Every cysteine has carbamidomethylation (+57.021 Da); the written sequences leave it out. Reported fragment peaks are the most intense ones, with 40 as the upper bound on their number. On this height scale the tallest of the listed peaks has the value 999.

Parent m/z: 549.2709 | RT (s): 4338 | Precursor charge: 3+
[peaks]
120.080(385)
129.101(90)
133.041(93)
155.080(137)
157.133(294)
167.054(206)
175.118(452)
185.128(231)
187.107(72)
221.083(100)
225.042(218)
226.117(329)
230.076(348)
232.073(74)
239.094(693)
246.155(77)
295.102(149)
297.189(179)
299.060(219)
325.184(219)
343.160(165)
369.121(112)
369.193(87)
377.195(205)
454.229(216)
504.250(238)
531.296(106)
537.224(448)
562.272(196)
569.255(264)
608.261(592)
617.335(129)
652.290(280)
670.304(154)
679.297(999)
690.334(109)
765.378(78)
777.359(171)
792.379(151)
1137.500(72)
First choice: IAPGAVEDTLAACMAR (99%)
Calculated mass: 1644.7964 Da
Bond coverage: 9 of 15
Protein: Lipoprotein (NITMOv2_4012, A0A0K2GHH9)
Taxon: Nitrospira moscoviensis
Precursor neutral mass: 1644.791 Da
Residues the ladder does not order: I1-A2, P3-V6, E7-T9
Annotated peaks:
y1	175.118
y2	246.155
y3	377.195
y4	537.224
y5	608.261
y6	679.297
y7	792.379
y10	1137.500
y10(2+)	569.255
b2	185.128
a2	157.133
internal PG	155.080
internal APG	226.117
internal AC	232.073
internal PGAV	325.184
internal PGAVE	454.229
imm(C(cam))	133.041

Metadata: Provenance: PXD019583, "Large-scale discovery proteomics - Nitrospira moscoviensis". Sample: Nitrospira moscoviensis. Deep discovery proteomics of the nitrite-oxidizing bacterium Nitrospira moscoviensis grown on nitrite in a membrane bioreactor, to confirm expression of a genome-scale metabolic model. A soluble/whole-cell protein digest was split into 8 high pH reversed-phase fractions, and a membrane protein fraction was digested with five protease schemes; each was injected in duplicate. Recorded for this sample: run type: fraction series; strain: M-1; genome: NZ_CP011801.1; material: cells; medium: NOB mineral salts medium with nitrite; setting: membrane bioreactor, steady state; extract: soluble protein fraction, high pH reversed-phase fractionated; fraction: high pH fraction 4. Proteins were cut into peptides with trypsin. Source instrument: Q Exactive.